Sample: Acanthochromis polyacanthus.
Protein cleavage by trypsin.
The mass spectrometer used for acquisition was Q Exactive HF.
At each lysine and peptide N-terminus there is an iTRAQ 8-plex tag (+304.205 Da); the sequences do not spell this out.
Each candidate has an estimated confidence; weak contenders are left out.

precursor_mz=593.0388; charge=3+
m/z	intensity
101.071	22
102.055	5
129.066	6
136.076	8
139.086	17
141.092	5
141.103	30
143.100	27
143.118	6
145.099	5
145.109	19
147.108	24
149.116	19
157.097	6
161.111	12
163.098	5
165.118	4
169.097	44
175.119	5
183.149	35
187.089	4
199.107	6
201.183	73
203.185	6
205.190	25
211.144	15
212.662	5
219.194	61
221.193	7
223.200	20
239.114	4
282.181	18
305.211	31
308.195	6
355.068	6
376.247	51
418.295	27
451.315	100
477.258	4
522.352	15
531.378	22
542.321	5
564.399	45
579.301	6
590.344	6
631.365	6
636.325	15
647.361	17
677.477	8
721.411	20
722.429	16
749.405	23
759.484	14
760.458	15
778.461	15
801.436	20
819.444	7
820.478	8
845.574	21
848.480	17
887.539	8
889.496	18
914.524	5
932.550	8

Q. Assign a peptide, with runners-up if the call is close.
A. APSATSIPAILK (0.99)

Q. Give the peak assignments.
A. {"451.315": "y1", "564.399": "y2", "677.477": "y3", "845.574": "y5", "376.247": "b1", "631.365": "b4", "819.444": "b6", "542.321": "b3-H2O", "801.436": "b6-H2O", "914.524": "b7-H2O", "282.181": "IPA internal", "305.211": "cleaved tag"}